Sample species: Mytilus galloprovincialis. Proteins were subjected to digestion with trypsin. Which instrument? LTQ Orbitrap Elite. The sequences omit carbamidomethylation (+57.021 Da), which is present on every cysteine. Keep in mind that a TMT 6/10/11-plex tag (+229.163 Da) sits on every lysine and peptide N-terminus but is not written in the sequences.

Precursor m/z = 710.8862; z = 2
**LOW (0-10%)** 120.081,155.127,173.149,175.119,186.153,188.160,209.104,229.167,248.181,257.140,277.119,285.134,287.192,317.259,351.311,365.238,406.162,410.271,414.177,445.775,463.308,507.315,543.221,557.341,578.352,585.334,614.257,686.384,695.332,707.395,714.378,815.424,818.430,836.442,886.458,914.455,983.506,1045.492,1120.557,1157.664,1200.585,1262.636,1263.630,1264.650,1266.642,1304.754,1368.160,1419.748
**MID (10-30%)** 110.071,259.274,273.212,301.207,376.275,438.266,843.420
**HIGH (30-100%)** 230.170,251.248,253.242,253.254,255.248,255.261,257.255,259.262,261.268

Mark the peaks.
m/z 376.275: y1
m/z 507.315: y2
m/z 578.352: y3
m/z 707.395: y4
m/z 836.442: y5
m/z 983.506: y6
m/z 1120.557: y7
m/z 301.207: b1
m/z 438.266: b2
m/z 585.334: b3
m/z 714.378: b4
m/z 843.420: b5
m/z 914.455: b6
m/z 1045.492: b7
m/z 818.430: y5-H2O
m/z 273.212: a1
m/z 410.271: a2
m/z 557.341: a3
m/z 686.384: a4
m/z 815.424: a5
m/z 886.458: a6
m/z 110.071: immonium H
m/z 120.081: immonium F
m/z 230.170: cleaved tag

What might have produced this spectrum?
1. AHFEEAMK | 99%

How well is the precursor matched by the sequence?
That is an error of -0.5 ppm, since the calculated m/z is 710.8866.

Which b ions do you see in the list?
b1, b2, b3, b4, b5, b6 and b7.

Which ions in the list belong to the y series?
y1, y2, y3, y4, y5, y6 and y7.